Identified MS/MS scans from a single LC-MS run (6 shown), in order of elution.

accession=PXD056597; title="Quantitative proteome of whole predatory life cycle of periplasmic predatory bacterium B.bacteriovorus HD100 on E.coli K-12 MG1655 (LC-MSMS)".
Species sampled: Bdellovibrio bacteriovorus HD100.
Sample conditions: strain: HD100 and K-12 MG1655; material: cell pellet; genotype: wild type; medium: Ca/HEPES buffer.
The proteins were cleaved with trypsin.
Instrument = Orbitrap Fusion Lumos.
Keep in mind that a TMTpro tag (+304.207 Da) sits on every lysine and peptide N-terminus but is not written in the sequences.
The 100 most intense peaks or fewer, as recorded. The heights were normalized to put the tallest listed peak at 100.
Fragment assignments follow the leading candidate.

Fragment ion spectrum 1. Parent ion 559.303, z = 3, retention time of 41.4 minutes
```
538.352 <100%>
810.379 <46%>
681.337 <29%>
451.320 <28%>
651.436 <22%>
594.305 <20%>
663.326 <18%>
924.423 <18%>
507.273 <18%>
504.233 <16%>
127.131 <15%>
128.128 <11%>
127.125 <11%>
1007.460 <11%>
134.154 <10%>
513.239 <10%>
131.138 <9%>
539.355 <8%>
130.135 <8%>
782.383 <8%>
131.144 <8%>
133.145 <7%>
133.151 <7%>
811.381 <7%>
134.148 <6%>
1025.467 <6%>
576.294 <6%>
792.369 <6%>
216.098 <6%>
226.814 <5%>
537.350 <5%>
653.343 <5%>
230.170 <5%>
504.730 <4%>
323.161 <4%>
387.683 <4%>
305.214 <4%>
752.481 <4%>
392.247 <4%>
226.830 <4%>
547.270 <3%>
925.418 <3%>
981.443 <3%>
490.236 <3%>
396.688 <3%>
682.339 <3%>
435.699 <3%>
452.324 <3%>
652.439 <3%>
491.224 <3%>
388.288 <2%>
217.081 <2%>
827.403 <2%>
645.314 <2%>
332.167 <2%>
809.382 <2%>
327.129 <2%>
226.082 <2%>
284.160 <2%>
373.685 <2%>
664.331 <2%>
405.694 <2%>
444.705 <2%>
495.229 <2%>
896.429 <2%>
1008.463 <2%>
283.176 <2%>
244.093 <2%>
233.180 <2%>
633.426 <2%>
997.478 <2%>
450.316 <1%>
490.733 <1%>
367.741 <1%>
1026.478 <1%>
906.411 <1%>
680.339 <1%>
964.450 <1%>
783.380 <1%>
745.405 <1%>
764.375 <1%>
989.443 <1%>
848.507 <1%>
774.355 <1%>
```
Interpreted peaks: 451.320: y1 +K; 538.352: y2 +S; 651.436: y3 +L; 752.481: y4 +T; 392.247: b1 +S; 507.273: b2 +D; 594.305: b3 +S; 681.337: b4 +S; 810.379: b5 +E; 924.423: b6 +N; 1025.467: b7 +T; 633.426: y3-H2O; 367.741: y4-H2O²⁺; 576.294: b3-H2O; 663.326: b4-H2O; 792.369: b5-H2O; 906.411: b6-H2O; 1007.460: b7-H2O; 653.343: a4; 782.383: a5; 896.429: a6; 997.478: a7; 216.098: int. NT; 217.081: int. SE; 226.082: int. EN-H2O; 244.093: int. EN; 305.214: cleaved tag; 127.125: reporter ion; 127.131: reporter ion; 128.128: reporter ion; 130.135: reporter ion; 131.138: reporter ion; 131.144: reporter ion; 133.145: reporter ion; 133.151: reporter ion; 134.148: reporter ion; 134.154: reporter ion; 452.324: y1 13C; 539.355: y2 13C; 652.439: y3 13C; 664.331: b4-H2O 13C; 682.339: b4 13C; 783.380: a5 13C; 811.381: b5 13C; 925.418: b6 13C; 1008.463: b7-H2O 13C; 1026.478: b7 13C
Rank 1: SDSSENTLSK, secure, 99%
Bond coverage: 9 of 9
Protein: Nicotinate-nucleotide adenylyltransferase (Bd2547, Q6MK64)

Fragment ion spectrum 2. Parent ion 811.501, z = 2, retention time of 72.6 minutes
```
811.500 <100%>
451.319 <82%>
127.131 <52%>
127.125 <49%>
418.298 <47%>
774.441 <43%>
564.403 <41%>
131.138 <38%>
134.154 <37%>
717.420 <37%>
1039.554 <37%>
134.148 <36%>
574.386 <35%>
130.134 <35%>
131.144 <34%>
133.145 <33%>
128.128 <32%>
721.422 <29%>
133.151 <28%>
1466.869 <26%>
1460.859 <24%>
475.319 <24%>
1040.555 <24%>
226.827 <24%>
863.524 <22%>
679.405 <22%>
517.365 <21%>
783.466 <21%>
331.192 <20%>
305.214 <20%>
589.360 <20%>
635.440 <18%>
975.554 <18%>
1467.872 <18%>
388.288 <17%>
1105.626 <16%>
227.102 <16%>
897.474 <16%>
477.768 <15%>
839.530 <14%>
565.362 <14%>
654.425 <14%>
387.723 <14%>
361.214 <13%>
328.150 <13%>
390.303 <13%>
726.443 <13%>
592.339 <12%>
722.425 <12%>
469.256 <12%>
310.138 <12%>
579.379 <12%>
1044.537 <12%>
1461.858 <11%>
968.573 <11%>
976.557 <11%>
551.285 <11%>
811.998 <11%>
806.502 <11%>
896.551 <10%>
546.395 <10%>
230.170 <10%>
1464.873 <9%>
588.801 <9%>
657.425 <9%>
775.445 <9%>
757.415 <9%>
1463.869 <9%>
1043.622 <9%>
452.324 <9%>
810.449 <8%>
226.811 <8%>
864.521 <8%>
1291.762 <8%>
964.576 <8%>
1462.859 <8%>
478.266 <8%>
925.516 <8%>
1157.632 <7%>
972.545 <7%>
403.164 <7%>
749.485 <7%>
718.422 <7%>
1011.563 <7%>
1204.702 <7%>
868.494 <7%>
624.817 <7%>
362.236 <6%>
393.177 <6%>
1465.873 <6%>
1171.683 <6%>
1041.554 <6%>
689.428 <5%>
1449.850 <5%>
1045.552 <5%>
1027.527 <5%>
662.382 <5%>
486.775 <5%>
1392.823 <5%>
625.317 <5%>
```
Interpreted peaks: 451.319: y1 +K; 579.379: y2 +Q; 726.443: y3 +F; 839.530: y4 +L; 968.573: y5 +E; 1105.626: y6 +H; 1204.702: y7 +V; 418.298: b1 +L; 517.365: b2 +V; 654.425: b3 +H; 783.466: b4 +E; 896.551: b5 +L; 1043.622: b6 +F; 1171.683: b7 +Q; 390.303: a1; 811.500: prec²⁺; 305.214: cleaved tag; 127.125: reporter ion; 127.131: reporter ion; 128.128: reporter ion; 130.134: reporter ion; 131.138: reporter ion; 131.144: reporter ion; 133.145: reporter ion; 133.151: reporter ion; 134.148: reporter ion; 134.154: reporter ion; 452.324: y1 13C; 811.998: prec²⁺ 13C
Rank 1: LVHELFQK, secure, 99%
Bond coverage: 7 of 7
Protein: dTDP-glucose 4,6-dehydratase (rmlB, Q6MLY4)
Likely co-fragmented peptide: IGVM(+15.99)FGNPETTTGGNALK/3 at m/z 811.11, with 475.319: b2; 564.403: y2; 574.386: b3; 635.440: y3; 721.422: b4; 749.485: y4; 806.502: y5; 863.524: y6; 868.494: b5; 925.516: b6; 964.576: y7; 1039.554: b7

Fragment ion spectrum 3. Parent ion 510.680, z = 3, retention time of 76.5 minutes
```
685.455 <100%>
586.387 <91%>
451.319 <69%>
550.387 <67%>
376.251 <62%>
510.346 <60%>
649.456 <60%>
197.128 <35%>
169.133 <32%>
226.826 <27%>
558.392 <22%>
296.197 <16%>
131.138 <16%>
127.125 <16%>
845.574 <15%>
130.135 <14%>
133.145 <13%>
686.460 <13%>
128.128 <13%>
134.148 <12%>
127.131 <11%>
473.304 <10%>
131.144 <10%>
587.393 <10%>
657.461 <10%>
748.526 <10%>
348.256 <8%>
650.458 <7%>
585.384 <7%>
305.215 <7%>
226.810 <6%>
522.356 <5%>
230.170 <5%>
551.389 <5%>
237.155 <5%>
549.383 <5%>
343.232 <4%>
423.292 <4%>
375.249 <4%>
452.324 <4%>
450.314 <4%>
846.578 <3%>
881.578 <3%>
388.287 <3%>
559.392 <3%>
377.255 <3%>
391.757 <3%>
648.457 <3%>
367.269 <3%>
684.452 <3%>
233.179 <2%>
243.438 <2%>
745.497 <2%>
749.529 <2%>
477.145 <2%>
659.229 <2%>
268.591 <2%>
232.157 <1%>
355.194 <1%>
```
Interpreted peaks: 451.319: y1 +K; 550.387: y2 +V; 649.456: y3 +V; 748.526: y4 +V; 845.574: y5 +P; 423.292: y5²⁺; 376.251: b1 +A; 473.304: b2 +P; 586.387: b3 +I; 685.455: b4 +V; 881.578: b6 +PV; 348.256: a1; 558.392: a3; 657.461: a4; 169.133: int. VP-CO; 197.128: int. VP; 296.197: int. VPV; 305.215: cleaved tag; 127.125: reporter ion; 127.131: reporter ion; 128.128: reporter ion; 130.135: reporter ion; 131.138: reporter ion; 131.144: reporter ion; 133.145: reporter ion; 134.148: reporter ion; 377.255: b1 13C; 452.324: y1 13C; 551.389: y2 13C; 559.392: a3 13C; 587.393: b3 13C; 650.458: y3 13C; 686.460: b4 13C; 749.529: y4 13C; 846.578: y5 13C
Rank 1: APIVPVVVK, probable, 95%
Bond coverage: 8 of 8
Protein: Putative lysophosphatidic acid acyltransferase (Bd1844, Q6MM04)

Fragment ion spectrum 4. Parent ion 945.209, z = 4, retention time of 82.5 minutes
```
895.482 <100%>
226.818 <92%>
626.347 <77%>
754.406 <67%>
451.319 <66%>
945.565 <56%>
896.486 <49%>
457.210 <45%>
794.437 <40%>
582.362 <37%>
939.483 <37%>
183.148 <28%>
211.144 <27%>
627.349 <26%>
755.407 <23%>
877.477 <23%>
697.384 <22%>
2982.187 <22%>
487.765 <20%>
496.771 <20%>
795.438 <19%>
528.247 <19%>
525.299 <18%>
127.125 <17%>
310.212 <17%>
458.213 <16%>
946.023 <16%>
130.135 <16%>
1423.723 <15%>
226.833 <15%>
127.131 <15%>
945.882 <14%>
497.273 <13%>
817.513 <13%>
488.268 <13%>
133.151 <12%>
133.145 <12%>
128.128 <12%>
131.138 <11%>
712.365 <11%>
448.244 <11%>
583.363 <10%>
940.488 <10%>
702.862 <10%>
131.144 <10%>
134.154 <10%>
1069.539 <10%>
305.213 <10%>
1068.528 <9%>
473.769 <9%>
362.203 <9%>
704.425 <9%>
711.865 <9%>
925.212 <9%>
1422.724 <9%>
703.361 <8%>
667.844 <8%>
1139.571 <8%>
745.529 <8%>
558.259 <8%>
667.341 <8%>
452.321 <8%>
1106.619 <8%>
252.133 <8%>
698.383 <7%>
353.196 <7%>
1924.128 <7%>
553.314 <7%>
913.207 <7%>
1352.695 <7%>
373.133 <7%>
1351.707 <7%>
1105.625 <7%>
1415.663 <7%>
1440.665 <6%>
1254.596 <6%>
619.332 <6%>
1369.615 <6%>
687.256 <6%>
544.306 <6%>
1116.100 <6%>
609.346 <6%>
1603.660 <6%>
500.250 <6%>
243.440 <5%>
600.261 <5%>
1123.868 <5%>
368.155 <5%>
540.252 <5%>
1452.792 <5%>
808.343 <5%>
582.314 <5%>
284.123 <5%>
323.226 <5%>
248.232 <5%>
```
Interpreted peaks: 451.319: y1 +K; 582.362: y2 +M; 697.384: y3 +D; 754.406: y4 +G; 939.483: y6 +GQ; 1068.528: y7 +E; 1139.571: y8 +A; 1254.596: y9 +D; 1369.615: y10 +D; 1440.665: y11 +A; 525.299: b2 +GY; 626.347: b3 +T; 794.437: b5 +PA; 895.482: b6 +T; 1105.625: b8 +PI; 1351.707: b10 +MD; 1422.724: b11 +A; 877.477: b6-H2O; 183.148: int. PI-CO; 211.144: int. PI; 284.123: int. DAP; 310.212: int. PIV; 373.133: int. EEGG; 457.210: int. PIMD; 528.247: int. PIMDA; 305.213: cleaved tag; 127.125: reporter ion; 127.131: reporter ion; 128.128: reporter ion; 130.135: reporter ion; 131.138: reporter ion; 131.144: reporter ion; 133.145: reporter ion; 133.151: reporter ion; 134.154: reporter ion; 452.321: y1 13C; 458.213: int. PIMD 13C; 583.363: y2 13C; 627.349: b3 13C; 698.383: y3 13C; 755.407: y4 13C; 795.438: b5 13C; 896.486: b6 13C; 940.488: y6 13C; 1069.539: y7 13C; 1106.619: b8 13C; 1423.723: b11 13C
Rank 1: GYTPATPIMDAPIVYEEGGAADDAEGQGDMK, secure, 99%
Bond coverage: 17 of 30
Protein: Penicillin-binding protein 1A (mrcA, Q6MRC8)

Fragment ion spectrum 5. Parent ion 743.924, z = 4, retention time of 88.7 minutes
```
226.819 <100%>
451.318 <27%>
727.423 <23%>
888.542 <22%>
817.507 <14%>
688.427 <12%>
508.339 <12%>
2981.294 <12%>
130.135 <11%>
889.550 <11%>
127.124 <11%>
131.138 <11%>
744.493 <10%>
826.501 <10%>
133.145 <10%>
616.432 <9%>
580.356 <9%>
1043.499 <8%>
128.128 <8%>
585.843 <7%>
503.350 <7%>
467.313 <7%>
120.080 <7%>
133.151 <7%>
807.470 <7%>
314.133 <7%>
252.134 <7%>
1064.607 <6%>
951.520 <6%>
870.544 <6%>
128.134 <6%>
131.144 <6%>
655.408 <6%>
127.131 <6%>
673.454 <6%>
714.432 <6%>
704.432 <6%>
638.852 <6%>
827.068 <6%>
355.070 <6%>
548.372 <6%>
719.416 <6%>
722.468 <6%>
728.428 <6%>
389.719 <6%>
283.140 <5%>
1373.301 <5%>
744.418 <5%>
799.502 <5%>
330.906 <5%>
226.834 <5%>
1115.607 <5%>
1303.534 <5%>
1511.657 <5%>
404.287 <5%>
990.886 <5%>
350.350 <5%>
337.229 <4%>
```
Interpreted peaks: 451.318: y1 +K; 580.356: y2 +E; 727.423: y3 +F; 826.501: y4 +V; 404.287: b1 +V; 503.350: b2 +V; 616.432: b3 +L; 673.454: b4 +G; 817.507: b6 +GS; 888.542: b7 +A; 799.502: b6-H2O; 870.544: b7-H2O; 283.140: int. PQG; 120.080: immonium F; 127.124: reporter ion; 127.131: reporter ion; 128.128: reporter ion; 128.134: reporter ion; 130.135: reporter ion; 131.138: reporter ion; 131.144: reporter ion; 133.145: reporter ion; 133.151: reporter ion; 728.428: y3 13C; 889.550: b7 13C
Rank 1: VVLGGSAPQGAGAFYPATVVVFEK, probable, 90%
Bond coverage: 10 of 23
Protein: Succinate-semialdehyde dehydrogenase (NADP+) (gabD, Q6MLS9)

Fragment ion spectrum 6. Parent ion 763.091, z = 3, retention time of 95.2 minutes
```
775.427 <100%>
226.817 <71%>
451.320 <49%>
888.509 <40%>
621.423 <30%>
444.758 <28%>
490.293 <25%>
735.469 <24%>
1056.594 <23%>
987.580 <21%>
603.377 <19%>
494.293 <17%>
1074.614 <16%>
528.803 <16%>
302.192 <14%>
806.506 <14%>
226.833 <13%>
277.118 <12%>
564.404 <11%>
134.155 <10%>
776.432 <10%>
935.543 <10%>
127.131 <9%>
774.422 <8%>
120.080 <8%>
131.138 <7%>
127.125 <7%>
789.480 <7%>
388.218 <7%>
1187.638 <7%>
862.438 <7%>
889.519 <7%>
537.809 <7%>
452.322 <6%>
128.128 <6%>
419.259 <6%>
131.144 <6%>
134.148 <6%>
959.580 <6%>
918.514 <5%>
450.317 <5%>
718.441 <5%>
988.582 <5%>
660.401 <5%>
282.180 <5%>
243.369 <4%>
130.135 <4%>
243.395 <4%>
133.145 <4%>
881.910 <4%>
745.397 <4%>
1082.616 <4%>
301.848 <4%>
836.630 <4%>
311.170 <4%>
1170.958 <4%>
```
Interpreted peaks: 451.320: y1 +K; 564.404: y2 +L; 621.423: y3 +G; 735.469: y4 +N; 806.506: y5 +A; 935.543: y6 +E; 1082.616: y7 +F; 419.259: b1 +N; 490.293: b2 +A; 603.377: b3 +I; 660.401: b4 +G; 775.427: b5 +D; 888.509: b6 +I; 987.580: b7 +V; 1074.614: b8 +S; 718.441: y4-NH3; 789.480: y5-NH3; 918.514: y6-NH3; 1056.594: b8-H2O; 1187.638: b9-H2O; 959.580: a7; 277.118: int. FE; 120.080: immonium F; 127.125: reporter ion; 127.131: reporter ion; 128.128: reporter ion; 130.135: reporter ion; 131.138: reporter ion; 131.144: reporter ion; 133.145: reporter ion; 134.148: reporter ion; 134.155: reporter ion; 452.322: y1 13C; 776.432: b5 13C; 889.519: b6 13C; 988.582: b7 13C
Rank 1: NAIGDIVSMFEANGLK, secure, 99%
Bond coverage: 15 of 15
Protein: Nucleoside diphosphate kinase (ndk, Q6MGU4)